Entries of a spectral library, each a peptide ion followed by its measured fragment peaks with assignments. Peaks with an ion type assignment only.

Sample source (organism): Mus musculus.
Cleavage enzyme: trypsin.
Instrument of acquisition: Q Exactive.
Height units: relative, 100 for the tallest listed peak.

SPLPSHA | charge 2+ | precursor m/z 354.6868
110.072 77 imm(H)
157.097 72 a2
183.149 49 int PL-CO
185.092 64 b2
211.144 25 int PL
227.114 51 y2
304.139 9 int PSH-H2O
311.172 35 y6(2+)
314.145 18 y3
322.152 8 int PSH
393.188 10 y4-H2O
411.199 100 y4
524.282 27 y5
Chance of being right: 99%

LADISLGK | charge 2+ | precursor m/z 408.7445
129.102 50 y1-H2O
130.087 23 y1-NH3
147.113 48 y1
157.134 100 a2
173.128 12 int IS-CO
185.129 50 b2
186.124 21 y2-H2O
201.124 22 int IS
204.134 36 y2
229.118 11 int DI
300.155 22 b3
317.218 25 y3
387.189 11 int ADIS
404.250 43 y4
517.336 26 y5
632.361 80 y6
703.401 81 y7
Chance of being right: 99%

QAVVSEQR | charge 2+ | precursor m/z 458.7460
101.071 12 a1
159.113 2 int VS-CO
171.112 1 int AV
172.108 20 a2
175.119 10 y1
182.093 31 b2-H2O
183.076 6 b2-NH3
187.107 4 int VS
200.103 19 b2
281.161 12 b3-H2O
286.150 1 y2-NH3
299.170 11 b3
303.177 21 y2
309.664 4 y5(2+)
432.222 9 y3
449.741 100 parent-H2O(2+)
519.252 82 y4
618.320 58 y5
717.388 43 y6
788.424 8 y7
Chance of being right: 99%

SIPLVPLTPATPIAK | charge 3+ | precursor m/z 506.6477
129.102 5 y1-H2O
130.087 3 y1-NH3
141.102 4 int PA-CO
147.113 5 y1
169.097 7 int PA
173.129 100 a2
183.149 34 int IP-CO
201.123 18 b2
211.144 76 int IP
218.150 10 y2
252.134 3 int TPA-H2O
270.145 7 int TPA
294.181 4 int PLT-H2O
310.212 35 int PLV
312.191 13 int PLT
340.212 5 y7-H2O(2+)
349.216 47 y7(2+)
407.265 12 int PLVP
411.260 5 b4
428.287 27 y4
480.281 5 int PLTPA
495.802 4 y10-H2O(2+)
511.326 4 y5-H2O
520.349 19 int PLVPL
529.335 11 y5
551.319 5 int PATPIA
600.371 13 y6
621.398 7 int PLVPLT
679.410 5 y7-H2O
697.424 61 y7
798.470 8 y8
990.601 5 y10-H2O
1008.610 29 y10
Chance of being right: 99%

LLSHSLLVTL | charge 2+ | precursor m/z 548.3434
110.072 6 imm(H)
132.102 45 y1
173.129 6 int LS-CO
199.180 18 a2
201.123 13 int LS
215.139 17 y2-H2O
225.098 4 int SH
227.175 7 b2
233.149 100 y2
314.206 6 b3
425.215 4 int LSHS
451.268 7 b4
482.794 6 b9(2+)
520.285 7 b5-H2O
538.299 20 b5
623.388 5 a6
633.371 9 b6-H2O
651.382 35 b6
736.469 6 a7
746.458 7 b7-H2O
764.466 55 b7
845.523 7 b8-H2O
851.494 3 y8-H2O
863.535 27 b8
946.571 8 b9-H2O
Chance of being right: 99%